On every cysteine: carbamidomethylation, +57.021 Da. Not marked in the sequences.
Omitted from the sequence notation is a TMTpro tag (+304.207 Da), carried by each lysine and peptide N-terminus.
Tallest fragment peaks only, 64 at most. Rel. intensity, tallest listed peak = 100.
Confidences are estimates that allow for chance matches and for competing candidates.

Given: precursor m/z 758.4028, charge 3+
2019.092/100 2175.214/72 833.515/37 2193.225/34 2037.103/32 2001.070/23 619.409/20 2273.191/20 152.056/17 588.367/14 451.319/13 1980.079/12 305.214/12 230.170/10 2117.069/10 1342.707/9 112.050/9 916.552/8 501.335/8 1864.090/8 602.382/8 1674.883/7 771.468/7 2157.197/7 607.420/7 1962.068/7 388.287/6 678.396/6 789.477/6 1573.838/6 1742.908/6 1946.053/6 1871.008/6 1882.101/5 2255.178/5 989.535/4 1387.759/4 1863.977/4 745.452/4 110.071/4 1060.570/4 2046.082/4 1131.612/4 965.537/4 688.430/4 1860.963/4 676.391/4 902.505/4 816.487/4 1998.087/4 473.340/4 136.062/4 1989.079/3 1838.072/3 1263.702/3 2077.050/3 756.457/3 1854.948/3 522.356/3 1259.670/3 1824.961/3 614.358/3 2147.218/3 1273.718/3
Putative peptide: PVTWNSAAQT[Phospho]PERK (99%)
Mods: phosphorylation on T10
Calculated monoisotopic mass: 2272.1862 Da
Precursor mass error: +0.2 ppm
Matched intensity: 25%
Cleavages seen: 10 of 13
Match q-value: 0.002
Protein: Raftlin family member 2 (Rftn2, A0ABK0LKZ9)
Protein positions: 395-408
Organism: Rattus norvegicus
Measured neutral mass: 2272.187 Da
Stretches of unproven order: P1-V2, W4-N5, P11-E12
Labelled peaks:
  305.214 whole tag
  451.319 y1+
  473.340 a2+
  501.335 b2+
  602.382 b3+
  607.420 y2+
  816.487 y4-NH3+
  833.515 y4+
  902.505 b5+
  916.552 y5-H3PO4+
  989.535 b6+
  1060.570 b7+
  1131.612 b8+
  1259.670 b9+
  1273.718 y9-H3PO4+
  1342.707 b10-H3PO4+
  1387.759 y10-H3PO4+
  1573.838 y11-H3PO4+
  1674.883 y12-H3PO4+
  2273.191 precursor+

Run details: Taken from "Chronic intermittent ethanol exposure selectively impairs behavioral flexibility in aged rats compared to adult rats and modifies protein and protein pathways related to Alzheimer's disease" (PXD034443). Organism of origin: Rattus norvegicus. Experimental condition: material: hippocampus; time: young adult (8 weeks old at start); extract: phosphopeptide enrichment; tmt mix: ethanol gavage and water gavage rats; fraction: 10. Enzyme: trypsin. Mass spectrometer used: Q Exactive HF.